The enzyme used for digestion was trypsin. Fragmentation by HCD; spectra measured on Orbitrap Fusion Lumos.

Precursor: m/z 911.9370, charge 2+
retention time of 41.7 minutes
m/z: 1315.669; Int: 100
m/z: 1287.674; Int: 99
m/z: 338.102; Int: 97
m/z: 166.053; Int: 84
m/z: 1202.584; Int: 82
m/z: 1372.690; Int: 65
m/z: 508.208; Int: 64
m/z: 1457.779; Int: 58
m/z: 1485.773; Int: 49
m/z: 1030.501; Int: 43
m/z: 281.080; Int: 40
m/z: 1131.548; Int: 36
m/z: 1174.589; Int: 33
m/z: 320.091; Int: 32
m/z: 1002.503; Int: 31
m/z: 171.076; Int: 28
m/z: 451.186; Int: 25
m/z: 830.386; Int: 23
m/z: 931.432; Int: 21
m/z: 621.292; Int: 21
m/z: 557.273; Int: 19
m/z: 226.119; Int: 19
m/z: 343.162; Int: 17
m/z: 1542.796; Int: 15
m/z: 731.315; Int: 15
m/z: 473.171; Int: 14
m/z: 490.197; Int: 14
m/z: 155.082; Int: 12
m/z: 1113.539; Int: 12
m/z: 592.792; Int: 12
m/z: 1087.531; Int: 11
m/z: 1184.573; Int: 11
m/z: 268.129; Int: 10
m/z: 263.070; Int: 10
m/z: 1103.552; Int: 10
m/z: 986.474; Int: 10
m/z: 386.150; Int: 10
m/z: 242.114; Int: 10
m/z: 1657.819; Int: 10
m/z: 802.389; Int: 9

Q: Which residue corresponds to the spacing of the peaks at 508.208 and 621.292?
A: Delta = 113.084; match: leucine or isoleucine (L/I) (residue mass 113.084).

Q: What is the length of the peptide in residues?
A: Number of residues: 17.

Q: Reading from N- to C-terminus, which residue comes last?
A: Methionine (M).

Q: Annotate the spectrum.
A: 166.053: y1, 281.080: y2, 338.102: y3, 451.186: y4, 508.208: y5, 621.292: y6, 731.315: b6, 830.386: b7, 931.432: b8, 1030.501: b9, 1131.548: b10, 1202.584: b11, 1315.669: b12, 1372.690: b13, 1485.773: b14, 1542.796: b15, 1657.819: b16, 263.070: y2-H2O, 320.091: y3-H2O, 490.197: y5-H2O, 1113.539: b10-H2O, 557.273: b10-H2O++, 1184.573: b11-H2O, 592.792: b11-H2O++, 802.389: a7, 1002.503: a9, 1103.552: a10, 1174.589: a11, 1287.674: a12, 1457.779: a14, 343.162: internal GIGD

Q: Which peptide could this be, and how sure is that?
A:
#1 ALC(+57.02)DRDVTVTAIGIGDM(+15.99)	secure, 99%

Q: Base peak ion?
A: The ion at m/z 1315.669 is b12, corresponding to the first 12 residues (ALCDRDVTVTAI), charge 1+.

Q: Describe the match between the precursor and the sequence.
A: That is an error of -0.3 ppm, since the calculated m/z is 911.9373.

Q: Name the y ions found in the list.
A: y1, y2, y3, y4, y5 and y6.